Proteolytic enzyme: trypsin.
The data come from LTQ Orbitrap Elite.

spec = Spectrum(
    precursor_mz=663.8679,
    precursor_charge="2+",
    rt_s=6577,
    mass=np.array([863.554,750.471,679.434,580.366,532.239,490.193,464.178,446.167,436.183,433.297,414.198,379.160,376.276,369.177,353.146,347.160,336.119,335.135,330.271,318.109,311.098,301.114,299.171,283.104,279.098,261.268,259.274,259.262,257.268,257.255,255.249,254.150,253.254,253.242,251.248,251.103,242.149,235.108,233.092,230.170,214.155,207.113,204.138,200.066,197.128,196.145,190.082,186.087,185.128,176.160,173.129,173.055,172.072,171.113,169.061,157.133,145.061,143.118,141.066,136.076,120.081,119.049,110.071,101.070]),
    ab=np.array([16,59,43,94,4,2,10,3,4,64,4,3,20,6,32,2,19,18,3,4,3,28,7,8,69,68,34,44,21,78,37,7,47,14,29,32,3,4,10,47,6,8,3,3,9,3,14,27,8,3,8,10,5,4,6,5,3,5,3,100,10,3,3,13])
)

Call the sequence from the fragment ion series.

The precursor is at m/z 663.8679, its charge is 2+, and its neutral mass is 1325.721 Da.

Beginning at water plus a proton (19.018), read the y ions from the C-terminus:
y1 376.276: +357.258 = K(+229.16)
y2 433.297: +57.021 = G
y3 580.366: +147.069 = F
y4 679.434: +99.068 = V
y5 750.471: +71.037 = A
y6 863.554: +113.083 = L/I
Last y ion to whole peptide (MH+): 463.17 = an unresolved gap

b ladder from the N-terminus, baseline proton = 1.007:
b2 279.098: +278.091 = a gap (could be D + Y, or F + M, or M + M(+15.99), in either order)
b3 336.119: +57.021 = G
b4 464.178: +128.059 = Q

So far the sequence reads <gap 278.091>GQLAVFGK[TMT6plex], with masses in place of the unread parts. Any L could be I.

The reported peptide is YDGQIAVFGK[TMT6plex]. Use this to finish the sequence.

- YD: calculated 278.090, observed 278.091
Whole peptide: calculated 1325.718 Da, measured 1325.721.

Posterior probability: 99%
Annotated peaks: 101.070 [immonium Q], 120.081 [immonium F], 136.076 [immonium Y], 143.118 [AV-CO internal], 145.061 [DG-CO internal], 157.133 [IA-CO internal], 171.113 [AV internal], 173.055 [DG internal], 185.128 [IA internal], 186.087 [GQ internal], 214.155 [QI-CO internal], 230.170 [cleaved tag], 242.149 [QI internal], 251.103 [a2], 279.098 [b2], 299.171 [GQI internal], 301.114 [DGQ internal], 318.109 [b3-H2O], 336.119 [b3], 376.276 [y1], 414.198 [DGQI internal], 433.297 [y2], 436.183 [a4], 446.167 [b4-H2O], 464.178 [b4], 580.366 [y3], 679.434 [y4], 750.471 [y5], 863.554 [y6]